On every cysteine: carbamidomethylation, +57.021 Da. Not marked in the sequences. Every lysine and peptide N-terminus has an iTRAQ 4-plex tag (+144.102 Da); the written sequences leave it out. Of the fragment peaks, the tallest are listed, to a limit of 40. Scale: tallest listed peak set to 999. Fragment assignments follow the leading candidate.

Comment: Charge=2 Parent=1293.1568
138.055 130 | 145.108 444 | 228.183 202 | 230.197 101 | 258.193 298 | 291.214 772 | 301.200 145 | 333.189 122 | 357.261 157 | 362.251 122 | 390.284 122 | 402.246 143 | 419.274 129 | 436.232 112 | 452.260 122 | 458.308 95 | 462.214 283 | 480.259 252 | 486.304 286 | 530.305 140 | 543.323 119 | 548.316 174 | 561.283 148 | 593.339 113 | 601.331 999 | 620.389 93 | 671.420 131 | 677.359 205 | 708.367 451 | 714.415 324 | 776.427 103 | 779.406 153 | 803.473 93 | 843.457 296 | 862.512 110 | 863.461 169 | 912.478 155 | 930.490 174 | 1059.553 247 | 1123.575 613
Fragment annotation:
291.214 y1+
390.284 y2+
803.473 y6+
333.189 b2+
480.259 b3+
593.339 b4+
708.367 b5+
779.406 b6+
671.420 y5-NH3+
452.260 a3+
145.108 tag ion
Matches:
  STFLDAWEAM[Oxidation]EELVDQGLVK, probability 90%
PTMs: oxidation on M10
Mass error: +0.6 ppm
Source protein: Aldo-keto reductase family 1 member B7 (Akr1b7, P21300)
Residues: 136-155
Observed mass: 2584.299 Da

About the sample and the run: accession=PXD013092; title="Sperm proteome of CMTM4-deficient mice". The sample comes from Mus musculus. Sample details: material: sperm; itraq mix: Cmtm4 knockout and wild type. Proteins were subjected to digestion with trypsin. For these measurements the instrument was Q Exactive.